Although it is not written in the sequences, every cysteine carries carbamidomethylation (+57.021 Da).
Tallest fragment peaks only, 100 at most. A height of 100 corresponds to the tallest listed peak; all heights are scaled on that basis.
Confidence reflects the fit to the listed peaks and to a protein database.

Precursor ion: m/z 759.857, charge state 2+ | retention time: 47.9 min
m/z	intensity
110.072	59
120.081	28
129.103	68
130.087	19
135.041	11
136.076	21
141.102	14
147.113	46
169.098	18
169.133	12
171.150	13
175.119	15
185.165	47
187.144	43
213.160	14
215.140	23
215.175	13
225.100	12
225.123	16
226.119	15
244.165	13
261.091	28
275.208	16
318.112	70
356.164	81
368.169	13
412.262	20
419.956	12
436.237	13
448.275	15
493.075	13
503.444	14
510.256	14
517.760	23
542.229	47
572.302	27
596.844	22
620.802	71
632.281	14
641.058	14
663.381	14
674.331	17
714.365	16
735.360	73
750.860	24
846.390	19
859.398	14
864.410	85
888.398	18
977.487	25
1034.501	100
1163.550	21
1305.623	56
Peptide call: [-17.0265]-QLMEGLEYCHKK
How sure: 99%
Also possible: none
Mods: cyclisation to pyroglutamate on the N-terminus
Molecular formula: C66H103N17O20S2
Calculated monoisotopic mass: 1517.7007 Da
Share of listed intensity explained: 58%
Source protein: Cyclin-dependent kinase 12 (CDK12, Q9NYV4)
Position in protein: 842-853
Species: Homo sapiens
Measured neutral mass: 1517.699 Da
Order not shown by the fragments: Q1-L2
Peak identities:
y(1)+ 147.113
y(2)+ 275.208
y(3)+ 412.262
y(4)+ 572.302
y(5)+ 735.360
y(6)+ 864.410
y(7)+ 977.487
y(8)+ 1034.501
y(8)++ 517.760
y(9)+ 1163.550
b(2)+ 225.123
b(3)+ 356.164
b(5)+ 542.229
y(1)-H2O+ 129.103
y(1)-NH3+ 130.087
y(6)-H2O+ 846.390
precursor-H2O++ 750.860
internal-ME 261.091
internal-MEG 318.112
immonium H 110.072
immonium Y 136.076

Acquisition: This one is from Homo sapiens. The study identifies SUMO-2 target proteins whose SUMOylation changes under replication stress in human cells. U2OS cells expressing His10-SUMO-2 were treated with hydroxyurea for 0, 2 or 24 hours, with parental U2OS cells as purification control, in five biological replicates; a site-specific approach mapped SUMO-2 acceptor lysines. Sample conditions: strain: U2OS; treatment: hydroxyurea; time: 24 h; extract: His10-SUMO-2 conjugate purification (denaturing). Enzyme: trypsin. The method of fragmentation was HCD.